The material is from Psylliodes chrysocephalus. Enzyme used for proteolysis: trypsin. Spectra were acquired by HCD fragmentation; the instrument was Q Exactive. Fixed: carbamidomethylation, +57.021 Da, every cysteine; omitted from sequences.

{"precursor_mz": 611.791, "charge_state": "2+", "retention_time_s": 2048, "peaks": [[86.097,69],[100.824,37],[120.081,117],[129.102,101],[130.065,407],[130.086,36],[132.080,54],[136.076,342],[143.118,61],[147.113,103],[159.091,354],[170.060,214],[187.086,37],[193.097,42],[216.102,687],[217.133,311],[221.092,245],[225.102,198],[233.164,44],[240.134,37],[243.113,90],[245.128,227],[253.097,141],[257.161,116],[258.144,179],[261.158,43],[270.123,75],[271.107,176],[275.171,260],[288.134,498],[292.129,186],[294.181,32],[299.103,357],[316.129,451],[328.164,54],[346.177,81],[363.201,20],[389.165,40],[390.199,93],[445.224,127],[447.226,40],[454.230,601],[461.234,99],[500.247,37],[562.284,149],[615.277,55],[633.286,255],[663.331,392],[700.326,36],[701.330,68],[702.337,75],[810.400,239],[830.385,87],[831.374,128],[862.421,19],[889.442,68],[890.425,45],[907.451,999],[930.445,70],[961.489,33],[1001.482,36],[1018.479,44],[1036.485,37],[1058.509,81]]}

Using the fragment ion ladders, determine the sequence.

With m/z 611.791 and charge 2+, the precursor has a neutral mass of 1221.567 Da.

y series from the C-terminal end, starting value H2O + H+ (19.018):
y1 147.113: +128.095 = K
y2 275.171: +128.058 = Q
y3 390.199: +115.028 = D
y4 461.234: +71.035 = A
y5 562.284: +101.050 = T
y6 663.331: +101.047 = T
y7 810.400: +147.069 = F
y8 907.451: +97.051 = P
y9 1036.485: +129.034 = E
Final y -> MH+: 186.09 = W

Matched peptide: WEPFTTADQK. Calculated mass: 1221.567 Da.

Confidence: 99%
Labelled peaks:
120.081  imm F
129.102  y(1)-H2O
130.086  y(1)-NH3
147.113  y(1)
159.091  imm W
217.133  int PF-CO
245.128  int PF
257.161  y(2)-H2O
258.144  y(2)-NH3
275.171  y(2)
288.134  a(2)
316.129  b(2)
328.164  int PFT-H2O
346.177  int PFT
389.165  int TTAD
390.199  y(3)
445.224  y(8)-H2O^2
447.226  int PFTT
454.230  y(8)^2
461.234  y(4)
562.284  y(5)
633.286  int PFTTAD
663.331  y(6)
810.400  y(7)
889.442  y(8)-H2O
890.425  y(8)-NH3
907.451  y(8)
1018.479  y(9)-H2O
1036.485  y(9)